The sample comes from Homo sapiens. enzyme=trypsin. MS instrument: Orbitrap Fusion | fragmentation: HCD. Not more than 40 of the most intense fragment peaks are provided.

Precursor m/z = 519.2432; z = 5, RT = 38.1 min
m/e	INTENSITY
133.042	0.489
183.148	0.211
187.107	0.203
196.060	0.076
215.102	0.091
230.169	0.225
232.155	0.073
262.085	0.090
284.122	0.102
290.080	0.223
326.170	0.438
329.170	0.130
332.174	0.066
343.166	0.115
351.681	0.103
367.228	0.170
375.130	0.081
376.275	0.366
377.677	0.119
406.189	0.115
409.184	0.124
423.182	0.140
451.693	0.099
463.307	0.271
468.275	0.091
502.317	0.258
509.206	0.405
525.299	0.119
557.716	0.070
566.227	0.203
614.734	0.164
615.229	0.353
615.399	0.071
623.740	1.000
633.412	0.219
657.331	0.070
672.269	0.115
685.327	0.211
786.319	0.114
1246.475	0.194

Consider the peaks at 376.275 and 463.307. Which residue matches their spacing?
The residue mass of serine (S) is 87.032, which matches the gap of 87.032.

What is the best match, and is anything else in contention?
(tmt)-HTGC(cam)C(cam)GDNDPIDVC(cam)EIGSK(tmt)
Conf.: confident
Close rivals: none found

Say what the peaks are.
C(cam) immonium = 133.042, int DV-CO = 187.107, int DV = 215.102, intact tag = 230.169, y2²⁺ = 232.155, int C(cam)E-CO = 262.085, int C(cam)E = 290.080, int DPI = 326.170, b4²⁺ = 343.166, b1 = 367.228, int DVC(cam) = 375.130, y1 = 376.275, b5²⁺ = 423.182, b6²⁺ = 451.693, y2 = 463.307, b2 = 468.275, y3-H2O = 502.317, b7²⁺ = 509.206, b3 = 525.299, b8-NH3²⁺ = 557.716, b8²⁺ = 566.227, b9-H2O²⁺ = 614.734, b9-NH3²⁺ = 615.229, y4-H2O = 615.399, b9²⁺ = 623.740, y4 = 633.412, a4 = 657.331, b10²⁺ = 672.269, b4 = 685.327, b12²⁺ = 786.319, b9 = 1246.475

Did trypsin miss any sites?
Zero missed sites.